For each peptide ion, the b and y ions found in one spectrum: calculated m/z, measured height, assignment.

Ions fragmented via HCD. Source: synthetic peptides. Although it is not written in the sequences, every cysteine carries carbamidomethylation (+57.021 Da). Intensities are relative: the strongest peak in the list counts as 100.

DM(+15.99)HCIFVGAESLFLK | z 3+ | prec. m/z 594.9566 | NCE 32
147.113 21 y1
260.197 18 y2
400.129 5 b3
407.265 23 y3
410.659 8 b6^2+
520.349 7 y4
560.159 27 b4
607.381 29 y5
673.243 49 b5
736.424 31 y6
807.461 15 y7
820.312 50 b6
864.483 100 y8
919.380 5 b7
963.551 23 y9
976.402 4 b8

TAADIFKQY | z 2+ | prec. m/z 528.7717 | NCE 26
173.092 100 b2
182.081 20 y1
244.129 21 b3
310.140 13 y2
349.697 3 y5^2+
359.156 29 b4
374.205 1 b7^2+
407.211 1 y6^2+
438.235 27 y3
442.729 5 y7^2+
472.240 14 b5
478.248 2 y8^2+
585.303 47 y4
619.309 6 b6
698.387 22 y5
747.404 6 b7
813.414 38 y6
875.462 15 b8
884.451 85 y7
955.488 7 y8

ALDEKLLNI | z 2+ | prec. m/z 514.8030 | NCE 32
132.102 32 y1
185.128 67 b2
246.145 33 y2
300.155 15 b3
359.229 4 y3
429.198 11 b4
472.313 2 y4
557.293 10 b5
600.408 13 y5
670.377 33 b6
729.451 19 y6
783.461 30 b7
844.477 100 y7
897.504 14 b8
957.562 4 y8

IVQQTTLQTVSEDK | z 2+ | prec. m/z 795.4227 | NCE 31
147.113 12 y1
213.160 48 b2
262.140 35 y2
341.218 44 b3
391.182 13 y3
469.277 12 b4
478.214 100 y4
570.325 9 b5
577.283 29 y5
678.330 72 y6
689.346 5 y12^2+
806.389 60 y7
912.515 1 b8
919.473 53 y8
1020.521 70 y9
1121.568 96 y10
1249.627 51 y11
1377.686 21 y12
1476.754 3 y13

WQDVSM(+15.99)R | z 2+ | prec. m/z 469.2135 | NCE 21
175.119 3 y1
315.145 43 b2
376.174 3 y6^2+
409.186 10 y3
430.172 5 b3
508.255 13 y4
623.282 100 y5
751.340 25 y6

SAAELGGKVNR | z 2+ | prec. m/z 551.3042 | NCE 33
159.076 26 b2
175.119 8 y1
230.114 28 b3
289.162 3 y2
315.688 4 y6^2+
359.156 27 b4
372.230 18 y7^2+
388.230 7 y3
436.751 13 y8^2+
472.270 34 y9^2+
507.788 10 y10^2+
516.325 4 y4
573.347 16 y5
630.368 100 y6
743.452 55 y7
813.446 2 b9
872.495 24 y8
943.532 20 y9

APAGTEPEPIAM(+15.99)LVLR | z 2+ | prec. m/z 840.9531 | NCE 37
169.097 100 b2
175.119 24 y1
240.134 23 b3
288.203 10 y2
297.156 22 b4
387.271 7 y3
398.203 12 b5
464.786 24 y8^2+
500.355 13 y4
527.246 20 b6
577.834 2 y10^2+
647.391 6 y5
718.428 19 y6
753.341 4 b8
831.512 4 y7
928.565 50 y8
1057.607 7 y9
1154.660 90 y10
1283.703 10 y11
1384.750 4 y12
1441.772 10 y13
1512.809 8 y14